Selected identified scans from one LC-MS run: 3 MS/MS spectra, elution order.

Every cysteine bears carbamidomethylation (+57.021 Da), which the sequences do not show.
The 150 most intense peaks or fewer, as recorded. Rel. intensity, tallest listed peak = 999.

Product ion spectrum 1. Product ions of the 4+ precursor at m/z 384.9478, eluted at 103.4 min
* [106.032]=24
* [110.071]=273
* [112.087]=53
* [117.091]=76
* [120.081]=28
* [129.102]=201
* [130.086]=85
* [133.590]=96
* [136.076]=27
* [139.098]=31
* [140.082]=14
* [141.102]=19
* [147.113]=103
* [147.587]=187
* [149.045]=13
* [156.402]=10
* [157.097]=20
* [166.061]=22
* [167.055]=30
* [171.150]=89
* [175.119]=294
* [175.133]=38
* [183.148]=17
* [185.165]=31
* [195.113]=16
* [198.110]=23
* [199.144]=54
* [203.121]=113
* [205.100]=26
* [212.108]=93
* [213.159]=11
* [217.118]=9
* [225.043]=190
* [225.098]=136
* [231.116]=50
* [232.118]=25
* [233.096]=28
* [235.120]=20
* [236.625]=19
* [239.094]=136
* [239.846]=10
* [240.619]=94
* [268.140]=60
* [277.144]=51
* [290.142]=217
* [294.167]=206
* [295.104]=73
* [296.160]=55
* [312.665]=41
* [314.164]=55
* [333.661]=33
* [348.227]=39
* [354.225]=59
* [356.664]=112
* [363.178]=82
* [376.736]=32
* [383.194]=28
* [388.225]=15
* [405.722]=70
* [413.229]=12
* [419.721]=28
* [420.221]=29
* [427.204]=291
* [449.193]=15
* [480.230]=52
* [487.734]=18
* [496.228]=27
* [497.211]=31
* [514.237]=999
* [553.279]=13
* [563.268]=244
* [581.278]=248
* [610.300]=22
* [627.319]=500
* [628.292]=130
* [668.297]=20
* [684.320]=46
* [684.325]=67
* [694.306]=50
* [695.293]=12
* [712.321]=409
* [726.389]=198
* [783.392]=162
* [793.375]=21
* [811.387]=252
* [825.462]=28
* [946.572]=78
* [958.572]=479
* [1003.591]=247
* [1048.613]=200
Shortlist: {"RHEGTMVVISHDR": 0.99}
PTMs: none
Error: -0.4 ppm
Observed mass: 1535.762 Da
Assigned peaks: 110.071 = immonium H, 112.087 = immonium R-NH3, 147.587 = b2++, 171.150 = int VV-CO, 175.119 = y1+, 185.165 = int VI-CO, 199.144 = int VV, 203.121 = int MV-CO, 205.100 = y3-H2O++, 212.108 = b3++, 213.159 = int VI, 225.098 = int SH, 231.116 = int MV, 233.096 = int TM, 240.619 = b4++, 277.144 = b2-NH3+, 290.142 = y2+, 294.167 = b2+, 314.164 = y5++, 356.664 = b6++, 413.229 = y7++, 427.204 = y3+, 480.230 = b4+, 496.228 = y4-H2O+, 497.211 = y4-NH3+, 514.237 = y4+, 563.268 = b5-H2O+, 581.278 = b5+, 610.300 = y5-NH3+, 627.319 = y5+, 684.325 = a6+, 694.306 = b6-H2O+, 695.293 = b6-NH3+, 712.321 = b6+, 726.389 = y6+, 783.392 = a7+, 793.375 = b7-H2O+, 811.387 = b7+, 825.462 = y7+

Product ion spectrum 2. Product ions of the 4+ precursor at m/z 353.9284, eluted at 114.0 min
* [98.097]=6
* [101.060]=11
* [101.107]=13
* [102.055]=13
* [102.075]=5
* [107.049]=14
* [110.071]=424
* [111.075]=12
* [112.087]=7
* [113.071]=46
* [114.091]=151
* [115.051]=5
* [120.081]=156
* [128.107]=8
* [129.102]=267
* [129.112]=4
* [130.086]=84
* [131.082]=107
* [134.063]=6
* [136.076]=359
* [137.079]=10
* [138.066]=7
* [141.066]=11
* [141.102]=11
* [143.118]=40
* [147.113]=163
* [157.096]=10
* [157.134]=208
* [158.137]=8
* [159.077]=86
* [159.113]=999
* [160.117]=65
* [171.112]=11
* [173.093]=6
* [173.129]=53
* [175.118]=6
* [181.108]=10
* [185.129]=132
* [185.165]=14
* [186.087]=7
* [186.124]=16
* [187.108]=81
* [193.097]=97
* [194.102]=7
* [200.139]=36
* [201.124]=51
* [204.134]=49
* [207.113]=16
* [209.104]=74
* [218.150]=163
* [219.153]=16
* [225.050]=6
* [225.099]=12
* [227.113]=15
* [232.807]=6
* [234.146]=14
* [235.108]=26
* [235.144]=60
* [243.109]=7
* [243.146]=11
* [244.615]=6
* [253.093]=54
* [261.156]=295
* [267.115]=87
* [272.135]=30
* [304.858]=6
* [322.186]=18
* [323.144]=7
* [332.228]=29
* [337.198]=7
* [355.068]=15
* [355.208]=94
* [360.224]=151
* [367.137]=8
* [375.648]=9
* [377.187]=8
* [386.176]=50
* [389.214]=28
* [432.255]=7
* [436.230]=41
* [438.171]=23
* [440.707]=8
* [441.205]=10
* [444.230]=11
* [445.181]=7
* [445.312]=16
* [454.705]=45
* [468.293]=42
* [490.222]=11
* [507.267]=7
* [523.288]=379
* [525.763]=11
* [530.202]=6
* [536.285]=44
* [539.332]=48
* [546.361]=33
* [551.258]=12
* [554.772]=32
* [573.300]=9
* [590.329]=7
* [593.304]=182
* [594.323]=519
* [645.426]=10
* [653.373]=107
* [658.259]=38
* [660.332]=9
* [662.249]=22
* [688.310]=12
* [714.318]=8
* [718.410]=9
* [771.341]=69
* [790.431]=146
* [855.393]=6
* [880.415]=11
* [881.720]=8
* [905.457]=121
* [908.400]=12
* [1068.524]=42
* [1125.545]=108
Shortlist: {"SVTGYDHNALHAK": 0.99}
PTMs: none
Error: +0.0 ppm
Observed mass: 1411.684 Da
Assigned peaks: 101.107 = immonium K, 110.071 = immonium H, 111.075 = immonium H isotope, 129.102 = y1-H2O+, 130.086 = y1-NH3+, 131.082 = int TG-CO, 136.076 = immonium Y, 137.079 = immonium Y isotope, 141.066 = int TG-H2O, 147.113 = y1+, 159.077 = int TG, 159.113 = a2+, 160.117 = a2+ isotope, 181.108 = int HA-CO, 186.087 = int NA, 187.108 = b2+, 200.139 = y2-H2O+, 201.124 = y2-NH3+, 209.104 = int HA, 218.150 = y2+, 219.153 = y2+ isotope, 225.099 = int DH-CO, 253.093 = int DH, 322.186 = int ALH, 323.144 = int HNA, 337.198 = y3-H2O+, 367.137 = int DHN, 436.230 = int HNAL, 438.171 = int DHNA, 444.230 = y8-H2O++, 468.293 = y4+, 525.763 = y9-H2O++, 530.202 = int YDHN, 539.332 = y5+, 653.373 = y6+, 790.431 = y7+, 905.457 = y8+, 1068.524 = y9+, 1125.545 = y10+
Likely also present: IAYVGGK (2+, m/z 354.21): 185.129 = b2+, 204.134 = y2+, 261.156 = y3+, 360.224 = y4+, 523.288 = y5+, 594.323 = y6+

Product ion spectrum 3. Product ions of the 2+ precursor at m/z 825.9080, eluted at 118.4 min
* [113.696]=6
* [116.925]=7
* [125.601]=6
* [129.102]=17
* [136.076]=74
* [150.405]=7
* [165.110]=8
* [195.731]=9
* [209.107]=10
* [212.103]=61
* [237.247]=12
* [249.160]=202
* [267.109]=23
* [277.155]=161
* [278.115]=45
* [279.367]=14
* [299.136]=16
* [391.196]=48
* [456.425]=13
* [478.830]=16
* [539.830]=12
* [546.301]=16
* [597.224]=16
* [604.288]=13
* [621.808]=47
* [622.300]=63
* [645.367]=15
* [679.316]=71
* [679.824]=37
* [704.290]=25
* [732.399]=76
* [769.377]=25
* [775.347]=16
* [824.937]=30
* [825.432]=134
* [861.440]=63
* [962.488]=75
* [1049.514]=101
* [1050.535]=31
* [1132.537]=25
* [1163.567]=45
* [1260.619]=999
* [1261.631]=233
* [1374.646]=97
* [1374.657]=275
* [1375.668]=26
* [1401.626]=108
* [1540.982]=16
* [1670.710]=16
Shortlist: {"IYNPNSTESVNERK": 0.99}
PTMs: none
Error: +0.3 ppm
Source protein: Ribonucleoside-diphosphate reductase subunit beta (nrdB, P55983)
Observed mass: 1649.801 Da
Assigned peaks: 129.102 = y1-H2O+, 136.076 = immonium Y, 212.103 = int NP, 249.160 = a2+, 277.155 = b2+, 278.115 = int YN, 299.136 = int PNS, 391.196 = b3+, 546.301 = y4+, 621.808 = y11-H2O++, 622.300 = y11-NH3++, 645.367 = y5+, 679.316 = y12-NH3++, 679.824 = y12-NH3++ isotope, 732.399 = y6+, 861.440 = y7+, 962.488 = y8+, 1049.514 = y9+, 1163.567 = y10+, 1260.619 = y11+, 1261.631 = y11+ isotope, 1374.657 = y12+, 1375.668 = y12+ isotope

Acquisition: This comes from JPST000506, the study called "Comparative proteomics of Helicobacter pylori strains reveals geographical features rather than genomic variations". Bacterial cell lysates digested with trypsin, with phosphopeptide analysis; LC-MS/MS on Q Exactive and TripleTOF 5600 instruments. Digestion protease: trypsin.